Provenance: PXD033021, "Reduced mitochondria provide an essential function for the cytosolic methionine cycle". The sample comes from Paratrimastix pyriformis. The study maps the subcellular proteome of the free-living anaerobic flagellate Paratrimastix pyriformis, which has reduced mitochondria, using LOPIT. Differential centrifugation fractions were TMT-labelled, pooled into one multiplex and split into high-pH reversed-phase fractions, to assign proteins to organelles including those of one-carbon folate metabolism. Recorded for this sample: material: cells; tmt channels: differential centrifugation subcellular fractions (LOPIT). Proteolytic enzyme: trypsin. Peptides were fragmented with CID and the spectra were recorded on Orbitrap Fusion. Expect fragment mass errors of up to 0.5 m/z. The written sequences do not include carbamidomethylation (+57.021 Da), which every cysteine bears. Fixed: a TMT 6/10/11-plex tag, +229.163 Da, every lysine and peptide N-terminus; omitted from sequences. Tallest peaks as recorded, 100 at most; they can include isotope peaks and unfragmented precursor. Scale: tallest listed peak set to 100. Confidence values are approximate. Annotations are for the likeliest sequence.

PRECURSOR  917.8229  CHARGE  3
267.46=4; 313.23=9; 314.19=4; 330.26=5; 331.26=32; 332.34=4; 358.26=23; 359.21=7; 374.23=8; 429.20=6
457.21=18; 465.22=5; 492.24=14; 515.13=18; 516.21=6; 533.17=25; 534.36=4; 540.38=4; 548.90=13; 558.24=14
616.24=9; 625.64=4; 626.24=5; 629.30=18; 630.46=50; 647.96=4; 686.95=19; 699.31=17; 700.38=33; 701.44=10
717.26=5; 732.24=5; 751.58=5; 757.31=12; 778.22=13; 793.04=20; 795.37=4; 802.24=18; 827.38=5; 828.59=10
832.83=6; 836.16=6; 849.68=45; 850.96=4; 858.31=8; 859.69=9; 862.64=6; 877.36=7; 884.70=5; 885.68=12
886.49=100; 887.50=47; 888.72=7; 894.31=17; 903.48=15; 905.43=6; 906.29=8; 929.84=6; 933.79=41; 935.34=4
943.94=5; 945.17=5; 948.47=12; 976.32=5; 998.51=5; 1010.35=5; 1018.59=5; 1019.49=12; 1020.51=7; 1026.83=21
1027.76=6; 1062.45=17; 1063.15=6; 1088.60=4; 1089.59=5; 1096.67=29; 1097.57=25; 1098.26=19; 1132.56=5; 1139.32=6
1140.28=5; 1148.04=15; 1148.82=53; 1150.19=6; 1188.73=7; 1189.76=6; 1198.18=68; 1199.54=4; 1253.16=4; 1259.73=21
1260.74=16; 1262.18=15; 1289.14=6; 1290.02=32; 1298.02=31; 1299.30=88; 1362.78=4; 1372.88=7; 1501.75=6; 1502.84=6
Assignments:
* 313.23 = y2-H2O
* 330.26 = a1
* 331.26 = y2
* 358.26 = b1
* 359.21 = b1+i
* 457.21 = b2
* 492.24 = b8²⁺ or y13-H2O³⁺
* 533.17 = y4
* 534.36 = y4+i
* 540.38 = b3-H2O
* 548.90 = b9²⁺
* 558.24 = b3
* 629.30 = b4
* 630.46 = b10²⁺
* 686.95 = b11²⁺
* 700.38 = b5
* 701.44 = b5+i
* 751.58 = b12²⁺
* 757.31 = b6
* 793.04 = b13-H2O²⁺ or y22-H2O³⁺
* 795.37 = y6
* 802.24 = b13²⁺
* 828.59 = y14²⁺
* 849.68 = b14-H2O²⁺
* 886.49 = b7
* 887.50 = b7+i
* 894.31 = y7 or b15²⁺
* 933.79 = y16²⁺
* 948.47 = y8-NH3
* 1019.49 = y9-NH3
* 1020.51 = y9-NH3+i
* 1026.83 = y18²⁺
* 1062.45 = y19²⁺
* 1096.67 = b9
* 1132.56 = y10-NH3
* 1148.04 = y21²⁺
* 1259.73 = b10
* 1260.74 = b10+i
* 1289.14 = b22²⁺
* 1372.88 = b11
* 1501.75 = b12
* 1502.84 = b12+i
Best hit: QVTAAGEPLYLETLAAVFDSDRR (0.99)
Modifications: only the fixed ones
Chemical formula: C119[13C]4H196N31[15N]O39
Calculated mass: 2750.4442 Da
Intensity explained: 55%
Bond coverage: 16 of 22
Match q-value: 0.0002
Protein match: Pyruvate:ferredoxin oxidoreductase (PAPYR_7937, A0ABQ8UEB4)
Position in protein: 367-389
Order taken from the database: P8-L9, L14-V17, F18-D19, S20-D21